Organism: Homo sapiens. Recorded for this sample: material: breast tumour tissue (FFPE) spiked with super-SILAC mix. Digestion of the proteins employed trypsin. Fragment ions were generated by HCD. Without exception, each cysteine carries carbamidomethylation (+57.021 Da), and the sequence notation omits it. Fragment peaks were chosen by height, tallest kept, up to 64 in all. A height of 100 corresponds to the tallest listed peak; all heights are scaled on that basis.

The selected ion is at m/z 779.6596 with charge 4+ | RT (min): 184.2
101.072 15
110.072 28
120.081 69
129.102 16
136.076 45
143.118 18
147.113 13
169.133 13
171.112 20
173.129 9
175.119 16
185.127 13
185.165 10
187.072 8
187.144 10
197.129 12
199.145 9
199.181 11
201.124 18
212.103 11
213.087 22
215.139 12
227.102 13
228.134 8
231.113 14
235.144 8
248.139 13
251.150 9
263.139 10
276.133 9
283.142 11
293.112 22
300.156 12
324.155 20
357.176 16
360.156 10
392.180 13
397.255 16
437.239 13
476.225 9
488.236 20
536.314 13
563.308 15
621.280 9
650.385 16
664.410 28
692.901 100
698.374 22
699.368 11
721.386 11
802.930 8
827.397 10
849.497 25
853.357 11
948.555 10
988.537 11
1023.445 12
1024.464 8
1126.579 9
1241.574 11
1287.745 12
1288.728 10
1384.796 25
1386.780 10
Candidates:
* FGRDM[+15.9949]ETIGFAVYEVPPELVGQPAVHLK (very likely)
Modifications: oxidation on M5; Monoisotopic mass: 3114.5848 Da; Error: +7.8 ppm; Bonds covered: 11 of 27; From protein: Calpain-1 catalytic subunit (CAPN1, P07384); Stretches of unproven order: F1-D4, M5-T7, I8-G9, F10-A11, V12-V15, P17-L19, G21-Q22, P23-V25, H26-L27
Matched peaks:
- immonium Q, 101.072
- immonium H, 110.072
- immonium F, 120.081
- y(1)-H2O, 129.102
- immonium Y, 136.076
- internal IG-CO, 143.118
- y(1), 147.113
- internal VP-CO, 169.133
- internal IG, 171.112
- internal TI-CO, 187.144
- internal VP, 197.129
- internal TI, 215.139
- internal PE, 227.102
- internal VY-CO, 235.144
- internal HL, 251.150
- internal VY, 263.139
- internal GFA, 276.133
- internal GQP, 283.142
- internal YE, 293.112
- internal PPE, 324.155
- internal VYE, 392.180
- y(3), 397.255
- internal PPEL, 437.239
- b(4), 476.225
- b(11) 2+, 621.280
- y(6), 664.410
- y(13) 2+, 692.901
- y(19) 3+, 698.374
- y(8), 849.497
- b(7), 853.357
- y(9), 948.555
- b(9), 1023.445
- b(11), 1241.574
- y(12), 1287.745
- y(13), 1384.796